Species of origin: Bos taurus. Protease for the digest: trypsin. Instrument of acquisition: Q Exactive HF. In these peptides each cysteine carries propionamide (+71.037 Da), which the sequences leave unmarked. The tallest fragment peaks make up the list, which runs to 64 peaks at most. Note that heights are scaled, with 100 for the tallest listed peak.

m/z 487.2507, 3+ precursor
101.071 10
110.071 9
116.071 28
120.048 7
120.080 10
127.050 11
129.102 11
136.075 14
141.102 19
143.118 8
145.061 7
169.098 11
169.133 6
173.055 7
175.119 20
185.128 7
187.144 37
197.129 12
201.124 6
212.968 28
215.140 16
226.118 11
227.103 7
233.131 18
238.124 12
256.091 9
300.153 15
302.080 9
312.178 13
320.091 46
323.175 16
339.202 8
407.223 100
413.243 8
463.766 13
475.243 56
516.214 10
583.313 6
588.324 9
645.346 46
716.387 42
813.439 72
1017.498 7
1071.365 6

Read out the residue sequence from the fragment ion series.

At charge 3+, a precursor m/z of 487.2507 gives a neutral mass of 1458.730 Da.

The y ions, taken from the C-terminus, build up from water plus a proton (19.018):
y1 175.119: +156.101 = R
y2 312.178: +137.059 = H
y3 475.243: +163.065 = Y
y4 588.324: +113.081 = L/I
y5 645.346: +57.022 = G
y6 716.387: +71.041 = A
y7 813.439: +97.052 = P
What remains between the final y ion and the whole peptide (MH+)? 646.30 = a gap of unknown composition

Reading the b ions from the N-terminus, with a proton (1.007) as the start:
b2 173.055: +172.048 = a mass that would fit D + G
b3 320.091: +147.036 = M(+15.99)

Given the precursor mass, the b ion at 320.091 and the y ion at 813.439 break bonds that are 327.21 apart: a gap of unknown composition

Combined: {172.048}M(ox){327.21}PAGLYHR. These steps give only the mass of each gap. L = Leu or Ile.

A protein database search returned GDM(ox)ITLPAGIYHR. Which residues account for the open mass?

- GD: calculated 172.048, observed 172.048
- ITL: calculated 327.216, observed 327.21
Its calculated mass is 1458.729 Da, and the precursor gives 1458.730.

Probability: 0.99
Fragment assignments:
m/z 110.071: Imm-H
m/z 136.075: Imm-Y
m/z 141.102: internal PA-CO
m/z 145.061: a2
m/z 169.098: internal PA
m/z 173.055: b2
m/z 175.119: y1
m/z 187.144: internal IT-CO
m/z 197.129: internal IT-H2O
m/z 215.140: internal IT
m/z 226.118: internal PAG
m/z 238.124: y3²⁺
m/z 302.080: b3-H2O
m/z 312.178: y2
m/z 320.091: b3
m/z 323.175: y5²⁺
m/z 339.202: internal LPAG
m/z 407.223: y7²⁺
m/z 463.766: y8²⁺
m/z 475.243: y3
m/z 516.214: b5-H2O
m/z 583.313: b6-CH4SO
m/z 588.324: y4
m/z 645.346: y5
m/z 716.387: y6
m/z 813.439: y7